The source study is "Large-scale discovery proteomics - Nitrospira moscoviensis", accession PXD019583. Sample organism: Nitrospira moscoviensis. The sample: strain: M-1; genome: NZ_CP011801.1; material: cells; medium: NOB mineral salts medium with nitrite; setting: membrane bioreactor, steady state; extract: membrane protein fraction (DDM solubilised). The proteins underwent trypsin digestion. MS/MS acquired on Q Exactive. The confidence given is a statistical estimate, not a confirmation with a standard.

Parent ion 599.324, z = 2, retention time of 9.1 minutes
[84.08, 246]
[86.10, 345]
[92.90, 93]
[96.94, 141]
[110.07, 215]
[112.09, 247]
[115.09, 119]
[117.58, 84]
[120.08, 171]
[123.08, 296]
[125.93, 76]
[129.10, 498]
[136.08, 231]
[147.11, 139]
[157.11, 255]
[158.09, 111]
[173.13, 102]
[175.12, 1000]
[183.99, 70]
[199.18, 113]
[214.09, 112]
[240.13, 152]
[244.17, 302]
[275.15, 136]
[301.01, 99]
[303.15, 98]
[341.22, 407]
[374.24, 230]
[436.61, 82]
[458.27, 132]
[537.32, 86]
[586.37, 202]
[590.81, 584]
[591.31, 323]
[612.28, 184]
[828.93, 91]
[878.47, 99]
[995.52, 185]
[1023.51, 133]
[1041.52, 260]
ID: RYYEKPSVR, 0.99
PTMs: none
Chemical formula: C54H84N16O15
Monoisotopic mass: 1196.6302 Da
Explained intensity: 40%
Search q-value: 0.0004
From protein: Small ribosomal subunit protein bS21 (rpsU, A0A0K2GJ41)
Location: 34-42
Peak annotations: {"84.08": "Imm-K-17", "112.09": "Imm-R-17", "136.08": "Imm-Y", "157.11": "y(1)-18", "158.09": "y(1)-17", "175.12": "y(1)", "303.15": "b(2)-17", "458.27": "y(4)", "586.37": "y(5)", "590.81": "p-17^2", "612.28": "b(4)", "878.47": "y(7)"}